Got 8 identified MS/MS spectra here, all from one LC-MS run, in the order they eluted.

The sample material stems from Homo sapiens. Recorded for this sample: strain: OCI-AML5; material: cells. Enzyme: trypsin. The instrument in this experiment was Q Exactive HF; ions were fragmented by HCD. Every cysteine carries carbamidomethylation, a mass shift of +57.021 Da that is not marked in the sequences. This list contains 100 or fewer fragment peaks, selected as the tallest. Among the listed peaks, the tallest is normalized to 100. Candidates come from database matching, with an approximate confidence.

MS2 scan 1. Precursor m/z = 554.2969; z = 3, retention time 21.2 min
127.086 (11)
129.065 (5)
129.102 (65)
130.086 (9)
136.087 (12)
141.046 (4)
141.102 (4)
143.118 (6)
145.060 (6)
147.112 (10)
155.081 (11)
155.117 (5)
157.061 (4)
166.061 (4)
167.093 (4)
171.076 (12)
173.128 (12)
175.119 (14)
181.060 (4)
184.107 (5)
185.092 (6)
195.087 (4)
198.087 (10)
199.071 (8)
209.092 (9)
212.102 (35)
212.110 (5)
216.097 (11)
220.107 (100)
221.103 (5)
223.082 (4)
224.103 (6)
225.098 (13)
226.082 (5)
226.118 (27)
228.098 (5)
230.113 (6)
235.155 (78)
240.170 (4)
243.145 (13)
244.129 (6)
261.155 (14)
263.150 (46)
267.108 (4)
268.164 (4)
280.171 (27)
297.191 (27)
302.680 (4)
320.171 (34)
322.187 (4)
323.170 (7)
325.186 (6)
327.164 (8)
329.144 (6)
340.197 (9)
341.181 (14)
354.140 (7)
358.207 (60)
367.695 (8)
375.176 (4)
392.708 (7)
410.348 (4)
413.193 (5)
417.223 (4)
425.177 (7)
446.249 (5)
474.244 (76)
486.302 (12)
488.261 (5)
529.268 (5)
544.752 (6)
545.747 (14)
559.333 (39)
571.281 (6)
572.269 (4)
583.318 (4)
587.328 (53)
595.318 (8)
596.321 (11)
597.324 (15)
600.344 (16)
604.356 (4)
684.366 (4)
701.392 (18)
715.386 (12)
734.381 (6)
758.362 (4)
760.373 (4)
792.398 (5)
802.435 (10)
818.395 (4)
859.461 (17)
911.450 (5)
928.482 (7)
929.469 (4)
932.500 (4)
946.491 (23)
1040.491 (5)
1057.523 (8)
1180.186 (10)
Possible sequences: {"(+26.02)-VHGPGIQSGTTNKPNK": "good"}
Monoisotopic mass: 1659.8693 Da
Backbone bonds with an ion: 13 of 15
Protein: Filamin-A (FLNA, P21333)
Order not fixed by the main ion series: V1-H2, G9-T10
Fragment matches:
* 127.086 = int(GP-CO)
* 129.102 = y1-H2O
* 130.086 = y1-NH3
* 145.060 = int(SG)
* 147.112 = y1
* 155.081 = int(GP)
* 167.093 = int(HG-CO)
* 184.107 = int(PN-CO)
* 195.087 = int(HG)
* 198.087 = int(QS-H2O)
* 212.102 = int(PN)
* 216.097 = int(QS)
* 235.155 = a2
* 243.145 = y2-H2O
* 244.129 = y2-NH3
* 261.155 = y2
* 263.150 = b2
* 268.164 = int(PGI)
* 320.171 = b3
* 325.186 = int(GPGI)
* 340.197 = y3-H2O
* 341.181 = y3-NH3
* 358.207 = y3
* 392.708 = b8-H2O²⁺
* 417.223 = b4
* 446.249 = a5
* 474.244 = b5
* 486.302 = y4
* 529.268 = y10-NH3²⁺
* 559.333 = a6
* 583.318 = y5-NH3
* 587.328 = b6
* 600.344 = y5
* 684.366 = y6-NH3
* 701.392 = y6
* 715.386 = b7
* 859.461 = y8
* 928.482 = y9-H2O
* 929.469 = y9-NH3
* 946.491 = y9
* 1057.523 = y10-NH3

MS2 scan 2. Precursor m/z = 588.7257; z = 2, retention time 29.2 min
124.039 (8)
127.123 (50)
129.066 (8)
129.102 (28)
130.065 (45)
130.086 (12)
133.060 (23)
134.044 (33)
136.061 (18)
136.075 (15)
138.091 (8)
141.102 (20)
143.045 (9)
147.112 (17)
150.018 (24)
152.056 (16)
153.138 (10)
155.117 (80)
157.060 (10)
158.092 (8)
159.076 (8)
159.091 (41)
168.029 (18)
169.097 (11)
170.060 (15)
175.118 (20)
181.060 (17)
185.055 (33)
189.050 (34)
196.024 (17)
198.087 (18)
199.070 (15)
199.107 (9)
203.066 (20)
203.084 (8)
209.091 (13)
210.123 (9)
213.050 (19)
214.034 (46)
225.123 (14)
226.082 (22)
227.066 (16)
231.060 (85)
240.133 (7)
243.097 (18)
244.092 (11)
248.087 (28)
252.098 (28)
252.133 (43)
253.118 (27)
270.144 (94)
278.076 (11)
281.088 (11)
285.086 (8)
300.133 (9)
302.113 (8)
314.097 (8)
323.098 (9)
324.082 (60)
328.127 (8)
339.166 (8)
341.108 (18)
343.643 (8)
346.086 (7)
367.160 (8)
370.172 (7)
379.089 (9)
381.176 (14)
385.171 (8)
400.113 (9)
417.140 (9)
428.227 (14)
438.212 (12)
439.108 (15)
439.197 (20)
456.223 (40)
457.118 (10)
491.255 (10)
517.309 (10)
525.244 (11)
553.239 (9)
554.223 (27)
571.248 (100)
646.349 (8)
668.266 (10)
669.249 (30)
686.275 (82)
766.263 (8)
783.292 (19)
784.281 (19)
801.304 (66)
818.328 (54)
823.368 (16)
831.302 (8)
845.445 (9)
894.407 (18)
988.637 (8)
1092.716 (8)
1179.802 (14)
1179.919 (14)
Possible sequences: {"(+26.02)-KDWDDDQND": "good"}
Monoisotopic mass: 1175.4367 Da
Backbone bonds with an ion: 8 of 8
Protein: T-complex protein 1 subunit theta (CCT8, P50990)
Order not fixed by the main ion series: none
Fragment matches:
* 127.123 = a1
* 134.044 = y1
* 155.117 = b1
* 159.091 = immonium W
* 231.060 = y2-NH3
* 244.092 = int(DQ)
* 248.087 = y2
* 252.133 = b2-H2O
* 253.118 = b2-NH3
* 270.144 = b2
* 302.113 = int(DW)
* 343.643 = b5²⁺
* 346.086 = int(DDD)
* 417.140 = int(DWD)
* 428.227 = a3
* 438.212 = b3-H2O
* 439.197 = b3-NH3
* 456.223 = b3
* 553.239 = b4-H2O
* 554.223 = b4-NH3
* 571.248 = b4
* 668.266 = b5-H2O
* 669.249 = b5-NH3
* 686.275 = b5
* 783.292 = b6-H2O
* 784.281 = b6-NH3
* 801.304 = b6

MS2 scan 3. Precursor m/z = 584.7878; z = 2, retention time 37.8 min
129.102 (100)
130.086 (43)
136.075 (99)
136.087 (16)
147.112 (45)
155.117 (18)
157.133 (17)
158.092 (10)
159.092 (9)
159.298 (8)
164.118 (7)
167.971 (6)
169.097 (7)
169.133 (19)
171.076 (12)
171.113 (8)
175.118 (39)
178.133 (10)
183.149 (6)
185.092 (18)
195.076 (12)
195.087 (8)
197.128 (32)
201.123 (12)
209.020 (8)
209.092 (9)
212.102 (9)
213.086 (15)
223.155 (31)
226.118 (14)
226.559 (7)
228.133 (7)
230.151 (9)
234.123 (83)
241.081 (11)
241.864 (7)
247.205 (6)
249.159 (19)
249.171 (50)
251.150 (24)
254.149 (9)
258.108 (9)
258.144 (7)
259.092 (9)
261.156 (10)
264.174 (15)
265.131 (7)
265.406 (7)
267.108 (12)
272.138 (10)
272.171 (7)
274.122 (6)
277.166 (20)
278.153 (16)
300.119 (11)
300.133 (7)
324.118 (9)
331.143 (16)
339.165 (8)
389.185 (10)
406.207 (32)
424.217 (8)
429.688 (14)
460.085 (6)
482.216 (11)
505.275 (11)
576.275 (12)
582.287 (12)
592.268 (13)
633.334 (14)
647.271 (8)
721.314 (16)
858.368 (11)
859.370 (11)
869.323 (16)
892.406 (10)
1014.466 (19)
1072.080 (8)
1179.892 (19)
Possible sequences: {"(+26.02)-IHEVQEEMK": "good"}
Monoisotopic mass: 1167.5594 Da
Backbone bonds with an ion: 6 of 8
Protein: Ubiquitin conjugation factor E4 B (UBE4B, O95155)
Order not fixed by the main ion series: I1-H2
Fragment matches:
* 129.102 = y1-H2O
* 130.086 = y1-NH3
* 147.112 = y1
* 249.171 = a2
* 277.166 = b2
* 278.153 = y2
* 389.185 = y3-H2O
* 406.207 = b3
* 505.275 = b4
* 576.275 = precursor-NH3²⁺
* 633.334 = b5
* 647.271 = y5-NH3
* 892.406 = y7

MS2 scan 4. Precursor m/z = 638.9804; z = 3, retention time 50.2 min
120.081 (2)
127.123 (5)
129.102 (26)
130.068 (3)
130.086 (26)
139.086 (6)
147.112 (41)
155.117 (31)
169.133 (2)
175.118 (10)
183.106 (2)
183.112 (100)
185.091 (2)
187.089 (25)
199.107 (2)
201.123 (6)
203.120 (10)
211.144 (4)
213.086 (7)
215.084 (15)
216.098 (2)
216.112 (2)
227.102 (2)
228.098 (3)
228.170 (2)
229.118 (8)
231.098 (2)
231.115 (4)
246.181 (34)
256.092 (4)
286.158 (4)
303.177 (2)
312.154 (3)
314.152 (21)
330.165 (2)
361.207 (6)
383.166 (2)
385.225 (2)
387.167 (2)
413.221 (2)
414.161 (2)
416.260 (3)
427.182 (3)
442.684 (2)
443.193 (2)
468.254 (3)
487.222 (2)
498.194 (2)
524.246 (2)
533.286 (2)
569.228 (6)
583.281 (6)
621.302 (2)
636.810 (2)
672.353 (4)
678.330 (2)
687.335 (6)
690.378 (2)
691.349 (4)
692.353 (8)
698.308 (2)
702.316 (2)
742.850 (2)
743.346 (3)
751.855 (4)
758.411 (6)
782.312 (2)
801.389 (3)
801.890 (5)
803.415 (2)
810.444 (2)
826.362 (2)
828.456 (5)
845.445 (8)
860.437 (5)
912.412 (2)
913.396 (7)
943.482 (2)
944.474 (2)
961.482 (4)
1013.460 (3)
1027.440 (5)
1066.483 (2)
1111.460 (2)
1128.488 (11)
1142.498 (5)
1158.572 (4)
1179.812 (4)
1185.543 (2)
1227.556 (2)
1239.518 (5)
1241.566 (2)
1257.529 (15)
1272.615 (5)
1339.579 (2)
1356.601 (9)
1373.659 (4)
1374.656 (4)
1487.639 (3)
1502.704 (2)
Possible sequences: {"(+26.02)-VGMVETNSQDRPVDDVK": "good"}
Monoisotopic mass: 1913.9153 Da
Backbone bonds with an ion: 12 of 16
Protein: Peptidyl-prolyl cis-trans isomerase-like 1 (PPIL1, Q9Y3C6)
Order not fixed by the main ion series: V1-G2, S8-Q9, P12-D14
Fragment matches:
* 129.102 = y1-H2O
* 130.086 = y1-NH3
* 147.112 = y1
* 155.117 = a2
* 183.112 = b2
* 201.123 = int(VE-CO)
* 203.120 = int(MV-CO)
* 213.086 = int(ET-H2O)
* 216.098 = int(TN)
* 228.170 = y2-H2O
* 229.118 = int(VE)
* 231.098 = int(ET)
* 231.115 = int(MV)
* 246.181 = y2
* 286.158 = a3
* 312.154 = int(PVD)
* 314.152 = b3
* 330.165 = int(VET)
* 361.207 = y3
* 385.225 = a4
* 413.221 = b4
* 427.182 = int(PVDD)
* 468.254 = int(DRPV)
* 487.222 = int(SQDR)
* 636.810 = y11²⁺
* 672.353 = y6
* 678.330 = y12-H2O²⁺
* 687.335 = y12²⁺
* 742.850 = y13-H2O²⁺
* 743.346 = y13-NH3²⁺
* 751.855 = y13²⁺
* 801.389 = y14²⁺
* 801.890 = y14²⁺ isotope
* 810.444 = y7-H2O
* 828.456 = y7
* 943.482 = y8
* 1158.572 = y10
* 1272.615 = y11
* 1373.659 = y12
* 1374.656 = y12 isotope
* 1502.704 = y13

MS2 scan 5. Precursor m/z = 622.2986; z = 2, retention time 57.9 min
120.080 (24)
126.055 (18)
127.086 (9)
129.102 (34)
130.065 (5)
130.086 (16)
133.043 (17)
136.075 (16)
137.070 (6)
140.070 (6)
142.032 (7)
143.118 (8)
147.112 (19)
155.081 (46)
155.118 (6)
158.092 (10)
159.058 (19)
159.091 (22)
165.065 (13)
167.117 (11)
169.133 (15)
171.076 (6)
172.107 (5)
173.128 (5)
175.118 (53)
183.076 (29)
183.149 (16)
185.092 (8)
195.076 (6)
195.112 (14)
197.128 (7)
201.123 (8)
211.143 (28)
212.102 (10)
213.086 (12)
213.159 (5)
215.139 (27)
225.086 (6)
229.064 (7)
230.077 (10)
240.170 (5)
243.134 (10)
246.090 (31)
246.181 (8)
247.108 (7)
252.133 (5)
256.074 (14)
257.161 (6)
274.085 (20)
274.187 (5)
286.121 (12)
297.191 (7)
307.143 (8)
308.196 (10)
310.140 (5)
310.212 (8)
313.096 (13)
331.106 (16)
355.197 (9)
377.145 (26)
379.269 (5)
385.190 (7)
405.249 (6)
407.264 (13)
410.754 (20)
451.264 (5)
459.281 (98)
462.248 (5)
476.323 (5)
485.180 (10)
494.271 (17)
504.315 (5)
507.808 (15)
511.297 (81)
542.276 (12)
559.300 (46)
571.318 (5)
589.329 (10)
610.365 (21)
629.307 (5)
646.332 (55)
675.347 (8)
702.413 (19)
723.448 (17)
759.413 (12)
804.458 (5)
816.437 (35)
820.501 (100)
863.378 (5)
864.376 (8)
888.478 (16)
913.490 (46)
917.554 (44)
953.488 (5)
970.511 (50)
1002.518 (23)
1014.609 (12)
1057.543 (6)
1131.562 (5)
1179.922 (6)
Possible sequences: {"(+26.02)-CSGPGLSPGMVR": "good"}
Monoisotopic mass: 1242.5849 Da
Backbone bonds with an ion: 10 of 11
Protein: Filamin-A (FLNA, P21333)
Order not fixed by the main ion series: G9-M10
Fragment matches:
* 133.043 = immonium C(cam)
* 158.092 = y1-NH3
* 159.058 = a1
* 175.118 = y1
* 212.102 = int(GPG)
* 246.090 = a2
* 256.074 = b2-H2O
* 257.161 = y2-NH3
* 274.085 = b2
* 274.187 = y2
* 286.121 = int(PGM)
* 313.096 = b3-H2O
* 331.106 = b3
* 355.197 = int(PGLS)
* 385.190 = int(PGMV)
* 462.248 = y4
* 485.180 = b5
* 542.276 = y5-NH3
* 559.300 = y5
* 629.307 = y6-NH3
* 646.332 = y6
* 759.413 = y7
* 816.437 = y8
* 913.490 = y9
* 953.488 = y10-NH3
* 970.511 = y10
* 1057.543 = y11

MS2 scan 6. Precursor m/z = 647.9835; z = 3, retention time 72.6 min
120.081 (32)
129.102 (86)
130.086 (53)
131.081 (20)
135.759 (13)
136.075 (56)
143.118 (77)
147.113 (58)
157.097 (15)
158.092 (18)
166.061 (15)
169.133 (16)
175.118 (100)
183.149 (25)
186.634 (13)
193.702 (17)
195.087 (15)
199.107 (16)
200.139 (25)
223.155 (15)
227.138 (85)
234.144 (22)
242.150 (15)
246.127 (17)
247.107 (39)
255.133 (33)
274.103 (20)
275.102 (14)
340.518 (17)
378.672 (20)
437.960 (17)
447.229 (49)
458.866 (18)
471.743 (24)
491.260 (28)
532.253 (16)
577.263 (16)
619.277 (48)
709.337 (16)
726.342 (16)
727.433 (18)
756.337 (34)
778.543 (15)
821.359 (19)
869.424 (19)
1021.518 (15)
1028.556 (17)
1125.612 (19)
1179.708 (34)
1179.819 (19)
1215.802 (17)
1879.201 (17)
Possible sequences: {"(+26.02)-DLVHLSHNMLHGDGTNR": "good"}
Monoisotopic mass: 1940.9275 Da
Backbone bonds with an ion: 8 of 16
Protein: Carnitine O-palmitoyltransferase 2, mitochondrial (CPT2, P23786)
Order not fixed by the main ion series: D1-L2, V3-H4, L5-N8, G12-D13, G14-N16
Fragment matches:
* 158.092 = y1-NH3
* 175.118 = y1
* 227.138 = a2
* 255.133 = b2
* 274.103 = int(DGT)
* 378.672 = y7²⁺
* 447.229 = y4
* 471.743 = b8²⁺
* 491.260 = b4
* 619.277 = y6
* 726.342 = y13²⁺
* 756.337 = y7
* 869.424 = y8

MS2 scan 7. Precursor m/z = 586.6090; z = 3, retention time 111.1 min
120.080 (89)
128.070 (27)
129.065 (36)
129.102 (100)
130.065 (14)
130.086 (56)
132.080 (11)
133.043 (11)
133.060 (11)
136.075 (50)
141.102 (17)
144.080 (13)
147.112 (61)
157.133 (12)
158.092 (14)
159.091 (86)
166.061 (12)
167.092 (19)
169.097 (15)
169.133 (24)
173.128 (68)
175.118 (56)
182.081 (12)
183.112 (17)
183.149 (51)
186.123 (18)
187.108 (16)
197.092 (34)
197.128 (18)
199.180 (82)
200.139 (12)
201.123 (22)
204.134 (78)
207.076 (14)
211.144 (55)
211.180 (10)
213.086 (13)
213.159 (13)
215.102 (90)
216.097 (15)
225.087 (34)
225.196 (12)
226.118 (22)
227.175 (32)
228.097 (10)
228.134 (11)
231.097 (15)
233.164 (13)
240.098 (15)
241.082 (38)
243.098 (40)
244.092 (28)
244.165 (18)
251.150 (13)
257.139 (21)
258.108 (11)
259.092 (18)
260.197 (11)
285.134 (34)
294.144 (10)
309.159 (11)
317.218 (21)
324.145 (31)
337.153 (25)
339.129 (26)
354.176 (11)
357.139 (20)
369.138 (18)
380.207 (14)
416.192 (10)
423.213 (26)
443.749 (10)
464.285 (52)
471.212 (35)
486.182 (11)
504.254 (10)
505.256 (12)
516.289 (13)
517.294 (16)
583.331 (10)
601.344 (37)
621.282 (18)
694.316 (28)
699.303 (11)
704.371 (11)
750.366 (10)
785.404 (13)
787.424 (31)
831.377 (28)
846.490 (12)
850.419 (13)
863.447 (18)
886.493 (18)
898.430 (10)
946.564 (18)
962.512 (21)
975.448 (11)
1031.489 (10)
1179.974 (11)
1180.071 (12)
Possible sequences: {"(+26.02)-ESNEEEQVWHFLGK": "good"}
Monoisotopic mass: 1756.8057 Da
Backbone bonds with an ion: 10 of 13
Protein: Inorganic pyrophosphatase 2, mitochondrial (PPA2, Q9H2U2)
Order not fixed by the main ion series: E1-S2, E5-Q7
Fragment matches:
* 120.080 = immonium F
* 128.070 = a1
* 129.102 = y1-H2O
* 130.086 = y1-NH3
* 147.112 = y1
* 159.091 = immonium W
* 186.123 = y2-H2O
* 187.108 = y2-NH3
* 204.134 = y2
* 215.102 = a2
* 225.087 = b2-H2O
* 243.098 = b2
* 317.218 = y3
* 339.129 = b3-H2O
* 357.139 = b3
* 423.213 = int(VWH)
* 443.749 = y7²⁺
* 464.285 = y4
* 471.212 = int(WHF)
* 486.182 = b4
* 601.344 = y5
* 787.424 = y6
* 886.493 = y7

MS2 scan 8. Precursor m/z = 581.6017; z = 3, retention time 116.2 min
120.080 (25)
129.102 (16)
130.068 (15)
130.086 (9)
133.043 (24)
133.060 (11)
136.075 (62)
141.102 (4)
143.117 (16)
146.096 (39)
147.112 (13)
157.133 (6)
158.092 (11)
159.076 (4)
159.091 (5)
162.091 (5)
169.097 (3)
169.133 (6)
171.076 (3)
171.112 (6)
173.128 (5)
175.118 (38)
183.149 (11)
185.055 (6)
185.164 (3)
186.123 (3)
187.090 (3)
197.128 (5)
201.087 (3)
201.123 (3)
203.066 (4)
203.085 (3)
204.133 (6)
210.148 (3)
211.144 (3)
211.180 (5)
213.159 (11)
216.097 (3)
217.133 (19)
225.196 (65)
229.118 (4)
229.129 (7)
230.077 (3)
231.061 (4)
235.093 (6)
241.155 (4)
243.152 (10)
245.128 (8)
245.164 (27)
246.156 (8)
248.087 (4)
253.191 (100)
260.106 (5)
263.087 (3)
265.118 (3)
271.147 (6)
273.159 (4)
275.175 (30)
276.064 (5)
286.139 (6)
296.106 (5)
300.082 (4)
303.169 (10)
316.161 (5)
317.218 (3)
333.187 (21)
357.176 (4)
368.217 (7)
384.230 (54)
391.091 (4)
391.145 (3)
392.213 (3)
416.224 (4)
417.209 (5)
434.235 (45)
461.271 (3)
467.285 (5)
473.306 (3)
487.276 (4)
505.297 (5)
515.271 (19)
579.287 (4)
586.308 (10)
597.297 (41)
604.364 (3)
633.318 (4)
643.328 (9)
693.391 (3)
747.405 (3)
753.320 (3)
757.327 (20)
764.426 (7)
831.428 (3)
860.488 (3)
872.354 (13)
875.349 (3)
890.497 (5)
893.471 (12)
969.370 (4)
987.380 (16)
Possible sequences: {"(+26.02)-LLMMAGIDDCYTSAR": "good"}
Monoisotopic mass: 1741.7837 Da
Backbone bonds with an ion: 13 of 14
Protein: Small ribosomal subunit protein uS5 (RPS2, P15880)
Order not fixed by the main ion series: L1-L2
Fragment matches:
* 133.043 = immonium C(cam)
* 136.075 = immonium Y
* 143.117 = int(GI-CO)
* 158.092 = y1-NH3
* 159.076 = int(SA)
* 171.112 = int(GI)
* 175.118 = y1
* 201.123 = int(ID-CO)
* 203.066 = int(DD-CO)
* 203.085 = int(MA)
* 225.196 = a2
* 229.118 = int(ID)
* 229.129 = y2-NH3
* 231.061 = int(DD)
* 235.093 = int(MM-CO)
* 246.156 = y2
* 253.191 = b2
* 260.106 = int(MAG)
* 263.087 = int(MM)
* 265.118 = int(YT)
* 276.064 = int(DC)
* 286.139 = int(GID)
* 316.161 = y3-NH3
* 333.187 = y3
* 357.176 = int(AGID)
* 384.230 = b3
* 391.091 = int(DDC)
* 391.145 = int(MMAG)
* 416.224 = y4-H2O
* 417.209 = y4-NH3
* 434.235 = y4
* 487.276 = a4
* 515.271 = b4
* 579.287 = y5-H2O
* 586.308 = b5
* 597.297 = y5
* 643.328 = b6
* 757.327 = y6
* 872.354 = y7
* 969.370 = y8-H2O
* 987.380 = y8